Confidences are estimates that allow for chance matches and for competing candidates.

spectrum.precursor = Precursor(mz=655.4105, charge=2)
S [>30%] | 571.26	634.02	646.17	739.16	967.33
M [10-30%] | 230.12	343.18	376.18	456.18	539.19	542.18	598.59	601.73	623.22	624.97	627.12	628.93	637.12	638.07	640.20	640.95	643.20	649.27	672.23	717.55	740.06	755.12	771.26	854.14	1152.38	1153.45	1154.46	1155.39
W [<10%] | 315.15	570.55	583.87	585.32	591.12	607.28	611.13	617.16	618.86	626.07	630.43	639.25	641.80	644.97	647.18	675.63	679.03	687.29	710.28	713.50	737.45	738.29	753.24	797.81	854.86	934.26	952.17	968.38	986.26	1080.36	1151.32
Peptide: (tmt)-LLDTVYK(tmt), high, 98%
Formula: C56[13C]8H106N10[15N]2O16; Calculated monoisotopic mass: 1308.8059 Da; Precursor mass error: +0.4 ppm; Cleavages seen: 6 of 6; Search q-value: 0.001; From protein: Plexin-A3 (Plxna3, P70208); Position in protein: 1511-1517; Protein's organism: Mus musculus; Observed mass: 1308.806 Da
Ion assignments:
ion	m/z
a1	315.15
b1	343.18
y1	376.18
b2	456.18
y2	539.19
b3	571.26
y3	638.07
y3 13C	639.25
precursor-H2O^2	646.17
b4	672.23
y4	739.16
y4 13C	740.06
b5-H2O	753.24
b5	771.26
y5	854.14
b6	934.26
y6	967.33
y6 13C	968.38

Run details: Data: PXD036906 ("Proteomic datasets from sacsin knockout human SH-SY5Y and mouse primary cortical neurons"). Species of origin: Mus musculus. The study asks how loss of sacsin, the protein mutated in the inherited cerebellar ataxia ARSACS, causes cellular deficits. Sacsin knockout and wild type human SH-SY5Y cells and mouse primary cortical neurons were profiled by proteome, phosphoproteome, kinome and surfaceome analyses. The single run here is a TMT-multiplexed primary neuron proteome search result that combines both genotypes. The proteins were cleaved with trypsin. Precursors were fragmented using CID. Fragment m/z values are accurate only to about 0.5.